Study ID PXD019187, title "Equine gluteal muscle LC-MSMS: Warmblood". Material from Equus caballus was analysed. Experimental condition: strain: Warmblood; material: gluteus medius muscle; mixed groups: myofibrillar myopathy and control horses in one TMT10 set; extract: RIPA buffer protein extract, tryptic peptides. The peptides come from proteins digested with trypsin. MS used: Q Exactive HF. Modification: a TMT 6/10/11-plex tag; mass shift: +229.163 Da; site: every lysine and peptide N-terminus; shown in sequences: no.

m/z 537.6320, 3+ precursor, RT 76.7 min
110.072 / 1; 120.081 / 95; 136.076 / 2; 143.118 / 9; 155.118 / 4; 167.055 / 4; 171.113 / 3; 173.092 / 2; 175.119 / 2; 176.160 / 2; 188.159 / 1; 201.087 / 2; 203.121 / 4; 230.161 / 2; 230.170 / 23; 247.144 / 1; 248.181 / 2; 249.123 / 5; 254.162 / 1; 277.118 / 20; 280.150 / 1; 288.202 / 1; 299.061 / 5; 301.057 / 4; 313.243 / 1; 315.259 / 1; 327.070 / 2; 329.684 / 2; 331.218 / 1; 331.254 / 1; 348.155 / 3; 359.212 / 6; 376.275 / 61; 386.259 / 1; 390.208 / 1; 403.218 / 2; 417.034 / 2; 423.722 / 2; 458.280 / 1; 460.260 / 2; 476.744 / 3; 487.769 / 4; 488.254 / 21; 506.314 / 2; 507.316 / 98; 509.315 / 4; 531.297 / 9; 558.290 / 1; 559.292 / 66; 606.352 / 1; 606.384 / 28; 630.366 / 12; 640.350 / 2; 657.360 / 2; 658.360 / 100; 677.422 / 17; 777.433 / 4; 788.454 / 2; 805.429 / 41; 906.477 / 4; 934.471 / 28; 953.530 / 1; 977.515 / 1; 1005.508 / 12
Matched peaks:
y1: 376.28
y2: 507.32
y2 2+: 254.16
y3: 606.38
y4: 677.42
y6: 953.53
b1: 359.21
b2: 488.25
b3: 559.29
b4: 658.36
b5: 805.43
b6: 934.47
b7: 1005.51
y5-H2O: 788.45
b4-H2O: 640.35
a1: 331.22
a2: 460.26
a3: 531.30
a4: 630.37
a5: 777.43
a6: 906.48
a7: 977.52
int AV-CO: 143.12
int AV: 171.11
int EA-CO: 173.09
int EA: 201.09
int VF: 247.14
int FE-CO: 249.12
int FE: 277.12
int FEA: 348.16
imm. F: 120.08
tag ion: 230.17
Candidates:
* EEAVFEAVMK - confident
PTMs: only the fixed ones | Formula: C67[13C]8H121N13[15N]2O21S | Error: -3.1 ppm | Share of listed intensity explained: 91% | Bonds covered: 9 of 9 | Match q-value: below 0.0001 | Organism: Equus caballus | Precursor neutral mass: 1609.874 Da | Residues the ladder does not order: none